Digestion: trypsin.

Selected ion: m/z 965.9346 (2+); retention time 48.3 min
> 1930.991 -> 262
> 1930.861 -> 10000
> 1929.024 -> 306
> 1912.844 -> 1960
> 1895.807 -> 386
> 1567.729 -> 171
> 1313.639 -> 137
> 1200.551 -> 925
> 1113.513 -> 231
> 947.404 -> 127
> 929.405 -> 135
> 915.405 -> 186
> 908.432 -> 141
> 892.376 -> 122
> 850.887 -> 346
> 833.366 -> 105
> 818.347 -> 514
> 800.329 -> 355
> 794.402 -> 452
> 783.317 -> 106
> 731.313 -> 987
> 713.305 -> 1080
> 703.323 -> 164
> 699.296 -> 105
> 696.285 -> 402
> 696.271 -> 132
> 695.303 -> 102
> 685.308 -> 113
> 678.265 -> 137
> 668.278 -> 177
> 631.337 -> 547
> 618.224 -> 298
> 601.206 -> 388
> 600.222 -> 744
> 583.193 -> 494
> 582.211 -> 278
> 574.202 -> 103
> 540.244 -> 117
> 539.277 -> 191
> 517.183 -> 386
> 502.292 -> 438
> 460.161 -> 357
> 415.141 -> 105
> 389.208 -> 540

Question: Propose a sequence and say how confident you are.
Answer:
1) TEDNGTISFGDYELNQK	confident

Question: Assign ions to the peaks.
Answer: y3 389.208 | b4 460.161 | y4 502.292 | b5 517.183 | b6-H2O 600.222 | b6-NH3 601.206 | b6 618.224 | y5 631.337 | a7 703.323 | b7-H2O 713.305 | b7 731.313 | y6 794.402 | b8-H2O 800.329 | b8 818.347 | y15++ 850.887 | y16++ 915.405 | b9-H2O 947.404 | y9 1113.513 | y10 1200.551 | y11 1313.639 | y14-H2O 1567.729 | prec 1930.861

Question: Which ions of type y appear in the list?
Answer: y3, y4, y5, y6, y9, y10, y11, y15 and y16.